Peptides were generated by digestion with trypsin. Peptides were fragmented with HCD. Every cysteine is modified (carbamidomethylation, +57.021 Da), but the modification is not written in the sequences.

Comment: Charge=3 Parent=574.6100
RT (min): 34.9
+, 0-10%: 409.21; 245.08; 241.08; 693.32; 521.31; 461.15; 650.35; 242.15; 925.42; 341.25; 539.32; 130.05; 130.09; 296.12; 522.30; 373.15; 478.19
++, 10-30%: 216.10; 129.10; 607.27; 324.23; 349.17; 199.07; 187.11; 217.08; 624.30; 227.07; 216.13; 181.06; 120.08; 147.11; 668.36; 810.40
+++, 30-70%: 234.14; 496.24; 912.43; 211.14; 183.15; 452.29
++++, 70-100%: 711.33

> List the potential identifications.
PLLQSEEDVSQFDSK
Reliability: 90%

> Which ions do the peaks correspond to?
ion	m/z
Imm-F	120.08
y1-H2O	129.10
y1-NH3	130.09
y1	147.11
a2	183.15
VS internal	187.11
SE-H2O internal	199.07
b2	211.14
QS internal	216.10
y2-H2O	216.13
SE internal	217.08
ED-H2O internal	227.07
y2	234.14
LQ internal	242.15
ED internal	245.08
b3	324.23
y3	349.17
b4	452.29
SEED internal	461.15
SQFD internal	478.19
y4	496.24
b5-H2O	521.31
b5-NH3	522.30
b5	539.32
y5-NH3	607.27
y5	624.30
b6-H2O	650.35
b6	668.36
y6-H2O	693.32
y6	711.33
y7	810.40
b8	912.43
y8	925.42

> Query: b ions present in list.
b2, b3, b4, b5, b6 and b8.

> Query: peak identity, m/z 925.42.
For m/z 925.42, the assignment is y8: the last 8 residues (DVSQFDSK), charge 1+.

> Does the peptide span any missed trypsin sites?
No missed cleavages.

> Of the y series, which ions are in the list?
y1, y2, y3, y4, y5, y6, y7 and y8.